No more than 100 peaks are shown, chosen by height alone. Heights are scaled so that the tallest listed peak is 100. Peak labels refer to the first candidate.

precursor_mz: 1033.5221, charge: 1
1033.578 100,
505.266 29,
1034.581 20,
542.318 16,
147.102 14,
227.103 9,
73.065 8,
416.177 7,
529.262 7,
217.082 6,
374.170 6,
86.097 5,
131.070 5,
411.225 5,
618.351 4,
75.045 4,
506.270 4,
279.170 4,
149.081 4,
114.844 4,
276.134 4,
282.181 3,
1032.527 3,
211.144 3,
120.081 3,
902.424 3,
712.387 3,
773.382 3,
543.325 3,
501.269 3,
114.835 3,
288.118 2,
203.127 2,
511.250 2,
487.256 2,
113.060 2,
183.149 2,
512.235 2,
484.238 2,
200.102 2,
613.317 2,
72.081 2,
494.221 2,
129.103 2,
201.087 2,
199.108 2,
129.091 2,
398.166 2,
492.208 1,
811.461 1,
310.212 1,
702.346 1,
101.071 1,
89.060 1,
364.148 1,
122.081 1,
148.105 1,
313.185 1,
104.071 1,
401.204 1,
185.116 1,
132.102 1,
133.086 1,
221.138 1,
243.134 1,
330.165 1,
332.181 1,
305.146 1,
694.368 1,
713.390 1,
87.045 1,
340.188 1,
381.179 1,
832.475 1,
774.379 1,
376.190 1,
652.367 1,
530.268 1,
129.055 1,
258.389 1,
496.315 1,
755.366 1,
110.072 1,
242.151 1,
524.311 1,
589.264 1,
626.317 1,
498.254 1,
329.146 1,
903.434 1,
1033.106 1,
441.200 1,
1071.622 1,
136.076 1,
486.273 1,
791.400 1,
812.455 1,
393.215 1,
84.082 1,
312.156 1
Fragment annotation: 132.102 y1 | 279.170 y2 | 505.266 y4 | 618.351 y5 | 217.082 b2 | 288.118 b3 | 416.177 b4 | 529.262 b5 | 626.317 b6 | 755.366 b7 | 902.424 b8 | 487.256 y4-18 | 398.166 b4-18 | 511.250 b5-18 | 512.235 b5-17 | 501.269 a5 | 313.185 int AQL | 329.146 int EAQ | 340.188 int LPE | 374.170 int PEF | 86.097 immonium L/I | 101.071 immonium Q | 120.081 immonium F | 506.270 y4 13C | 530.268 b5 13C | 903.434 b8 13C
Match: SEAQLPEFL, probability 99%
Modified residues: none; Calculated mass: 1032.5128 Da; Precursor mass error: +2.0 ppm; Share of listed intensity explained: 26%; From protein: Sacsin (SACS, Q9NZJ4); Protein's organism: Homo sapiens

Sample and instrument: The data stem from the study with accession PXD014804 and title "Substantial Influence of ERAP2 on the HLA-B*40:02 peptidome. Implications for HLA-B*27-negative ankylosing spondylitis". Taxon: Homo sapiens. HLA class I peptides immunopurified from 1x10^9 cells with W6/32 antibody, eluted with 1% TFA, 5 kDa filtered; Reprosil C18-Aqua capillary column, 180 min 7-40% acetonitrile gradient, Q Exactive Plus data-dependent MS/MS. Conditions of this sample: strain: HMy2.C1R transfected with HLA-B*40:02; material: B lymphoblastoid cells; extract: HLA class I-bound peptides (W6/32 immunoaffinity, acid elution). Prep note: protease digestion skipped. Ions fragmented via HCD.